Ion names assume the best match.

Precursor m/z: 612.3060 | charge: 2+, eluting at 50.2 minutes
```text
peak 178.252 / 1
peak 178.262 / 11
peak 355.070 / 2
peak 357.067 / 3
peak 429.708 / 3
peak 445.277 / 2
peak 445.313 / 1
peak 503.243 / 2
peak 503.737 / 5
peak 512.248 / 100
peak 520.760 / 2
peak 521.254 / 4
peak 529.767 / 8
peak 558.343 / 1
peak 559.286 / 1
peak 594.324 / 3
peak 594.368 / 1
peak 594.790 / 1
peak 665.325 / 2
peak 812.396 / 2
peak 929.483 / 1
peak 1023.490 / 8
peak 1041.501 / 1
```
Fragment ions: y5 = 665.325, y6 = 812.396, y8 = 1023.490, y8²⁺ = 512.248, b5 = 559.286, b8 = 929.483, b9²⁺ = 529.767, y8-H2O²⁺ = 503.243, y8-NH3²⁺ = 503.737, b9-NH3 = 1041.501, b9-H2O²⁺ = 520.760, b9-NH3²⁺ = 521.254
Interpretation: SLPNFKQNEF (prob. 99%)
Mods: none | Precursor error: -0.6 ppm | Measured neutral mass: 1222.597 Da | Order taken from the database: S1-L2, P3-N4, K6-N8

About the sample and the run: The sample is from Homo sapiens. Conditions of this sample: material: brain tumor tissue; clinical group: medulloblastoma; extract: HLA class I immunoprecipitation (W6/32). No enzymatic digestion preceded the measurement of these peptides. Acquired on Orbitrap Fusion Lumos with CID.